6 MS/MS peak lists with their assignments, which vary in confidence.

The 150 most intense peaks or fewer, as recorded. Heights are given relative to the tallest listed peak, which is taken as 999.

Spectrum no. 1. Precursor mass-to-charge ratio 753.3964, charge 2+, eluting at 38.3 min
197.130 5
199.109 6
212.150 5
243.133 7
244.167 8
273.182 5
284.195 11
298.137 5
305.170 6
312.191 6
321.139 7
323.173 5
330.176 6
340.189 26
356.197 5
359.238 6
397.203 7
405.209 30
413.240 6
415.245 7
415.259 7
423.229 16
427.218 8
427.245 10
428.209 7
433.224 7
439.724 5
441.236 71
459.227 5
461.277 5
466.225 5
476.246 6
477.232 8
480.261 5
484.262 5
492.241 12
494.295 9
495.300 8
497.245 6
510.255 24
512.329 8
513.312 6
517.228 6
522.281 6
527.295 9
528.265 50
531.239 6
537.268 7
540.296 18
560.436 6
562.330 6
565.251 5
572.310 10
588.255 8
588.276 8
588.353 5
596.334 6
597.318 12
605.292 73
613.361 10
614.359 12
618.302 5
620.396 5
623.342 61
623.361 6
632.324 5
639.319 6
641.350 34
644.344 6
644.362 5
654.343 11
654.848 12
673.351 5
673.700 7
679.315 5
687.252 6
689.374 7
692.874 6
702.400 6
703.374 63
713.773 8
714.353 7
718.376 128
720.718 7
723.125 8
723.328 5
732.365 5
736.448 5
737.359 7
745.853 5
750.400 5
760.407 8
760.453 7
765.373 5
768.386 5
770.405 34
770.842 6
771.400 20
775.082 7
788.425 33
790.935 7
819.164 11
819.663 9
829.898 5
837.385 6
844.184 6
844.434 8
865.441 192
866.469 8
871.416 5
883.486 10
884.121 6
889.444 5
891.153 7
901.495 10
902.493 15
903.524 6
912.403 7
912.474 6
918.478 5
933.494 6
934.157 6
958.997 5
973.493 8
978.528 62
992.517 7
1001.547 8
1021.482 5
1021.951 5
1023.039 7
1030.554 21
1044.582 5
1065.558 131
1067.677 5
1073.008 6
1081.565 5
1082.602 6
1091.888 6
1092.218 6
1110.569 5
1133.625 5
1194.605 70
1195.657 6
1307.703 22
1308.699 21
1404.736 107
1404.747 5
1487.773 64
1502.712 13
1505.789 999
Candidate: TPIESLFIEATER
P(correct): 99%
Mods: none
Labelled peaks:
  405.209 y(3)
  476.246 y(4)
  605.292 y(5)
  718.376 y(6)
  865.441 y(7)
  433.224 y(7)^2
  978.528 y(8)
  1065.558 y(9)
  1194.605 y(10)
  1307.703 y(11)
  654.343 y(11)^2
  1404.736 y(12)
  199.109 b(2)
  312.191 b(3)
  441.236 b(4)
  528.265 b(5)
  641.350 b(6)
  788.425 b(7)
  901.495 b(8)
  1030.554 b(9)
  459.227 y(4)-NH3
  588.255 y(5)-NH3
  423.229 b(4)-H2O
  510.255 b(5)-H2O
  623.342 b(6)-H2O
  770.405 b(7)-H2O
  883.486 b(8)-H2O
  284.195 a(3)
  413.240 a(4)
  613.361 a(6)
  1505.789 prec
  243.133 int. IE
  340.189 int. PIE
  427.218 int. PIES
  461.277 int. SLFI
  477.232 int. ESLF
  654.848 y(11)^2+i
  1308.699 y(11)+i

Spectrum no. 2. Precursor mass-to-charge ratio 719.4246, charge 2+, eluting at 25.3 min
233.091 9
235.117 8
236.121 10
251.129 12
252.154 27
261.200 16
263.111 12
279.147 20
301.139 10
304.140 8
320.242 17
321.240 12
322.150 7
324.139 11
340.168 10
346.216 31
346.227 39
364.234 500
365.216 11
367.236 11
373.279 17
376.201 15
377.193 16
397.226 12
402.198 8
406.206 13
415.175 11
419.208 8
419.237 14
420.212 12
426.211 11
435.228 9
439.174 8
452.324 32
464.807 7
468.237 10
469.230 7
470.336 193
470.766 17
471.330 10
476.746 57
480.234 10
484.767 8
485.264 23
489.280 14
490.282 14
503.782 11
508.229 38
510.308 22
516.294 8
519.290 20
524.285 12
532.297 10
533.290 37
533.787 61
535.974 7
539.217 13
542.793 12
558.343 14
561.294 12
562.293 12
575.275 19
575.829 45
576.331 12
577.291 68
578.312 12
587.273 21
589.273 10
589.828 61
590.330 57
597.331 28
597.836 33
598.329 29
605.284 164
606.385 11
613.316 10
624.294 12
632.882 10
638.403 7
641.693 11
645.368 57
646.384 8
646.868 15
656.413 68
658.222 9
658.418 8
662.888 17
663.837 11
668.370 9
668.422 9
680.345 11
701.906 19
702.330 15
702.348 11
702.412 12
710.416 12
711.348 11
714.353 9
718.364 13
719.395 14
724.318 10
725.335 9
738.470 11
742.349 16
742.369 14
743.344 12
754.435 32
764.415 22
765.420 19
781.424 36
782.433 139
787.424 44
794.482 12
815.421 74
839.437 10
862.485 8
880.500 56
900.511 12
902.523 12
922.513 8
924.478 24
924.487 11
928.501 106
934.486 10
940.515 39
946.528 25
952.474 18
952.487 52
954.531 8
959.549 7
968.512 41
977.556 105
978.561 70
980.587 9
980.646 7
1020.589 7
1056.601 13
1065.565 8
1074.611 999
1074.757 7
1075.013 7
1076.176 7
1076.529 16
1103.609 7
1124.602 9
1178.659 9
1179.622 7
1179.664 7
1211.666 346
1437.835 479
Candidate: LLHPPSHWPLIK
P(correct): 99%
Mods: none
Labelled peaks:
  373.279 y(3)
  470.336 y(4)
  656.413 y(5)
  880.500 y(7)
  977.556 y(8)
  489.280 y(8)^2
  1074.611 y(9)
  1211.666 y(10)
  662.888 y(11)^2
  364.234 b(3)
  558.343 b(5)
  645.368 b(6)
  782.433 b(7)
  968.512 b(8)
  484.767 b(8)^2
  1065.565 b(9)
  533.290 b(9)^2
  1178.659 b(10)
  589.828 b(10)^2
  452.324 y(4)-H2O
  862.485 y(7)-H2O
  959.549 y(8)-H2O
  1056.601 y(9)-H2O
  597.331 y(10)-H2O^2
  597.836 y(10)-NH3^2
  346.227 b(3)-H2O
  764.415 b(7)-H2O
  524.285 b(9)-H2O^2
  754.435 a(7)
  940.515 a(8)
  710.416 prec-H2O^2
  1437.835 prec
  304.140 int. PSH-H2O
  322.150 int. PSH
  397.226 int. WPL
  508.229 int. PSHW
  510.308 int. WPLI
  605.284 int. PPSHW
  718.364 int. PSHWPL
  590.330 b(10)^2+i
  765.420 b(7)-H2O+i
  978.561 y(8)+i
  1179.664 b(10)+i

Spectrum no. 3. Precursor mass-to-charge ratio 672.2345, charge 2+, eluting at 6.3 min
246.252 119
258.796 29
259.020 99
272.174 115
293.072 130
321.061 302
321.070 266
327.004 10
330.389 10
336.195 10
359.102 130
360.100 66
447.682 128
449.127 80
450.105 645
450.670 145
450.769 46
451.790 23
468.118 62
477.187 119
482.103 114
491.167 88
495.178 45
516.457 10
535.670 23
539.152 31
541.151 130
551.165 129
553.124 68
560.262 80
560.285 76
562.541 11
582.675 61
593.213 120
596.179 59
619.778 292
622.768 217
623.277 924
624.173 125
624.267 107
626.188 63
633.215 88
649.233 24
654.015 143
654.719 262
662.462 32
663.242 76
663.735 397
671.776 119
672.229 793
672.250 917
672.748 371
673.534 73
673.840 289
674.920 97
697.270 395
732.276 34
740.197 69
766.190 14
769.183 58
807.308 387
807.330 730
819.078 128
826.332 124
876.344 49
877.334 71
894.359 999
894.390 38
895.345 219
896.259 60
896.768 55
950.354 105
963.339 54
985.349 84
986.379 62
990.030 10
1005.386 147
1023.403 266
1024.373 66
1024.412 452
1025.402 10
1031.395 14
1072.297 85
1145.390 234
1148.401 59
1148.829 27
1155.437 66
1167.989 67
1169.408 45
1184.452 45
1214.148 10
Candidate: C[Carbamidomethyl]C[Carbamidomethyl]ESSC[Carbamidomethyl]C[Carbamidomethyl]QPR
P(correct): 99%
Mods: carbamidomethylation on C1, carbamidomethylation on C2, carbamidomethylation on C6 and carbamidomethylation on C7
Labelled peaks:
  272.174 y(2)
  560.262 y(4)
  807.330 y(6)
  894.359 y(7)
  447.682 y(7)^2
  1023.403 y(8)
  321.070 b(2)
  624.173 b(5)
  1072.297 b(8)
  876.344 y(7)-H2O
  877.334 y(7)-NH3
  1005.386 y(8)-H2O
  766.190 b(6)-H2O
  293.072 a(2)
  596.179 a(5)
  449.127 int. C[Carbamidomethyl]C[Carbamidomethyl]Q

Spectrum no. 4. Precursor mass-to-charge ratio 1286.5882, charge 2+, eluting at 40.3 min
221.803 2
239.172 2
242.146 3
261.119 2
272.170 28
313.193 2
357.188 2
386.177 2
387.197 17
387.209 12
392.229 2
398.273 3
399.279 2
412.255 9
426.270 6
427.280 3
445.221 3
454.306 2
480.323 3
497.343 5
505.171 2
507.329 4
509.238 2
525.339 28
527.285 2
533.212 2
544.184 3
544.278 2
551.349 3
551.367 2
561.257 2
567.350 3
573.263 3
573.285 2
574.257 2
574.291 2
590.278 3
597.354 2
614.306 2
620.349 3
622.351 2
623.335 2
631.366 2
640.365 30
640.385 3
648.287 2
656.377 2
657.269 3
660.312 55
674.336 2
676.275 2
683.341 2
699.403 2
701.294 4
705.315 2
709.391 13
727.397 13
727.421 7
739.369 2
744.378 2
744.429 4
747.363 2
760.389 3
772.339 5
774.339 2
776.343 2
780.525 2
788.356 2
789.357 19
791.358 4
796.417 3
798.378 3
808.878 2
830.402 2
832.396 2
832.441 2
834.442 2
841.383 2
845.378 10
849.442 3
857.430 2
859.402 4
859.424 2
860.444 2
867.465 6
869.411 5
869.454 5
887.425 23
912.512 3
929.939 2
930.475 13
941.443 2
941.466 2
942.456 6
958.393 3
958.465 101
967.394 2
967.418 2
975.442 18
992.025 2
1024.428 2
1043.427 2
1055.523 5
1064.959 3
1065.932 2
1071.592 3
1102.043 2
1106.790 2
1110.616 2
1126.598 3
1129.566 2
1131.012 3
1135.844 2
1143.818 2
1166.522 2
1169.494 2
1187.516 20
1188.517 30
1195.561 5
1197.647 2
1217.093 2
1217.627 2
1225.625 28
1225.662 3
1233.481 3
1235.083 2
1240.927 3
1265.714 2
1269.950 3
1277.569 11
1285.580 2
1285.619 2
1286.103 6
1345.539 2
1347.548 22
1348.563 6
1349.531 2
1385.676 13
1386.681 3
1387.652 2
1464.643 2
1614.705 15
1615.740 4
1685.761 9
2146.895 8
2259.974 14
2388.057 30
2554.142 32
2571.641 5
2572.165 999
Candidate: ALGALVDSC[Carbamidomethyl]APGLC[Carbamidomethyl]PDWESWDPR
P(correct): 99%
Mods: carbamidomethylation on C9 and carbamidomethylation on C14
Labelled peaks:
  272.170 y(2)
  387.197 y(3)
  573.285 y(4)
  660.312 y(5)
  789.357 y(6)
  975.442 y(7)
  1187.516 y(9)
  1347.548 y(10)
  1614.705 y(13)
  1685.761 y(14)
  1024.428 y(17)^2
  2146.895 y(18)
  2259.974 y(19)
  2388.057 y(21)
  242.146 b(3)
  426.270 b(5)
  525.339 b(6)
  640.365 b(7)
  727.397 b(8)
  887.425 b(9)
  958.465 b(10)
  1055.523 b(11)
  1225.625 b(13)
  1385.676 b(14)
  772.339 y(6)-NH3
  958.393 y(7)-NH3
  1169.494 y(9)-H2O
  1064.959 y(18)-H2O^2
  507.329 b(6)-H2O
  622.351 b(7)-H2O
  709.391 b(8)-H2O
  869.411 b(9)-H2O
  398.273 a(5)
  497.343 a(6)
  699.403 a(8)
  930.475 a(10)
  1277.569 prec-H2O^2
  2572.165 prec
  1348.563 y(10)+i
  1386.681 b(14)+i

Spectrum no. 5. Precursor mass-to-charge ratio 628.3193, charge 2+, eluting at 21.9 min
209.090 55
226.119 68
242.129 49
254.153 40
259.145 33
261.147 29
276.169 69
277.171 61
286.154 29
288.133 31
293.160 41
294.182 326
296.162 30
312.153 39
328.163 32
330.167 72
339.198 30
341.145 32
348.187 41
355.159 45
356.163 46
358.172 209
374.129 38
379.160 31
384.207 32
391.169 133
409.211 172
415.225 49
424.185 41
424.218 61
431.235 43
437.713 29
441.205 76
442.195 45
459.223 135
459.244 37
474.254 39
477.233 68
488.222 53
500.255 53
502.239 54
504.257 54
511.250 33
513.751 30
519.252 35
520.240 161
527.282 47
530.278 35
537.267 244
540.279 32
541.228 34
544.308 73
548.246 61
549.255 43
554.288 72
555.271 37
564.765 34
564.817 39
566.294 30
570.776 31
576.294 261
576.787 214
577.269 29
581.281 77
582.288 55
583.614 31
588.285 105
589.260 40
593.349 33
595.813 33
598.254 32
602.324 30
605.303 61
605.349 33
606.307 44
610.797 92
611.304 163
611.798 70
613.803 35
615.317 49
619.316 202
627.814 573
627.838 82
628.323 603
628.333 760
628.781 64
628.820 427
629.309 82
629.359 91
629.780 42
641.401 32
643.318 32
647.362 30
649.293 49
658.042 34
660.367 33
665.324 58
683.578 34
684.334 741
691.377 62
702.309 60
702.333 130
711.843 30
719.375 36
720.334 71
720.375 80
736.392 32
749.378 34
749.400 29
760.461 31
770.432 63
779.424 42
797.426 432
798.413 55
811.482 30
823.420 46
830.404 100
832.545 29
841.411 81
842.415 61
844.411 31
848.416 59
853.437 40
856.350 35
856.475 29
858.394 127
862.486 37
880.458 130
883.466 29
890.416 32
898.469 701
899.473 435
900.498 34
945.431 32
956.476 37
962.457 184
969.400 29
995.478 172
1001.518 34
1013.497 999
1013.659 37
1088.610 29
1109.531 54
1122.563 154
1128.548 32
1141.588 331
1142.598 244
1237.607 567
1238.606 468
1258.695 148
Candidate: NKDTLFQDFK
P(correct): 99%
Mods: none
Labelled peaks:
  294.182 y(2)
  409.211 y(3)
  537.267 y(4)
  684.334 y(5)
  797.426 y(6)
  898.469 y(7)
  1013.497 y(8)
  1141.588 y(9)
  358.172 b(3)
  459.223 b(4)
  719.375 b(6)
  424.218 b(7)^2
  962.457 b(8)
  1109.531 b(9)
  555.271 b(9)^2
  276.169 y(2)-H2O
  519.252 y(4)-H2O
  520.240 y(4)-NH3
  779.424 y(6)-H2O
  880.458 y(7)-H2O
  995.478 y(8)-H2O
  226.119 b(2)-NH3
  341.145 b(3)-NH3
  441.205 b(4)-H2O
  442.195 b(4)-NH3
  554.288 b(5)-H2O
  702.333 b(6)-NH3
  830.404 b(7)-NH3
  945.431 b(8)-NH3
  691.377 a(6)
  619.316 prec-H2O^2
  628.323 prec^2
  312.153 int. DTL-H2O
  330.167 int. DTL
  477.233 int. DTLF
  628.820 prec^2+i
  899.473 y(7)+i
  1142.598 y(9)+i

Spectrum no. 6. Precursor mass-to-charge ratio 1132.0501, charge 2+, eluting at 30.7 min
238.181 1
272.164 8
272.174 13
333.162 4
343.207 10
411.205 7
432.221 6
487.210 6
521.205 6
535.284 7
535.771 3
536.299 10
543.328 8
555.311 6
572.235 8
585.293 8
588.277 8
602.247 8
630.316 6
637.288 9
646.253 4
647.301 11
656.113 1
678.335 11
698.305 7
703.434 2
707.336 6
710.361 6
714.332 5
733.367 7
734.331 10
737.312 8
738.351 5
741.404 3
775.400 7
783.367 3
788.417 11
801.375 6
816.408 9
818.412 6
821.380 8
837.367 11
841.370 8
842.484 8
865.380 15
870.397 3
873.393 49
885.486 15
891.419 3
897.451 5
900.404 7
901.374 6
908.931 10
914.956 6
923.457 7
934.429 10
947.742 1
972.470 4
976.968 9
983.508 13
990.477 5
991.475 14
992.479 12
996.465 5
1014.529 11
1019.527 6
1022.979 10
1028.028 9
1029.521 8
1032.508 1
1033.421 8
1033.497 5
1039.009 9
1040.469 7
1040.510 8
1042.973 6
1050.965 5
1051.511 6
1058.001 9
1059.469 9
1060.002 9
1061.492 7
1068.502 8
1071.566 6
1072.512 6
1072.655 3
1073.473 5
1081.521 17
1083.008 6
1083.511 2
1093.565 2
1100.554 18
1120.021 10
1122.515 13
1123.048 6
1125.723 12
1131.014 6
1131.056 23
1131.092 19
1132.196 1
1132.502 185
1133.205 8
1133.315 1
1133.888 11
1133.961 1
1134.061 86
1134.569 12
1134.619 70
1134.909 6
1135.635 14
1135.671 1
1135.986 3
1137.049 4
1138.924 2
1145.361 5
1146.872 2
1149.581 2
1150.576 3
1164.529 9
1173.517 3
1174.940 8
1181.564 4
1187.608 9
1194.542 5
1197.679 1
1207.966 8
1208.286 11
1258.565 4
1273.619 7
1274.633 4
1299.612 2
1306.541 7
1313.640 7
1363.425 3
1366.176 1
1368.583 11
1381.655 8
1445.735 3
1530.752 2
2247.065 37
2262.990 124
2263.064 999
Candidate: STEQSSLSAVSDWPSSASLAPR
P(correct): 60%
Labelled peaks:
  272.174 y(2)
  343.207 y(3)
  543.328 y(5)
  788.417 y(8)
  885.486 y(9)
  1071.566 y(10)
  1273.619 y(12)
  1530.752 y(15)
  891.419 b(9)
  990.477 b(10)
  585.293 y(11)-NH3^2
  678.335 y(13)-NH3^2
  602.247 b(6)-H2O
  873.393 b(9)-H2O
  972.470 b(10)-H2O
  1123.048 prec-H2O^2
  1274.633 y(12)+i

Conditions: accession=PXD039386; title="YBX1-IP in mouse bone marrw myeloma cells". In terms of species, the sample is from Mus musculus. The proteins had been digested by trypsin. Acquisition: CID on Q Exactive HF.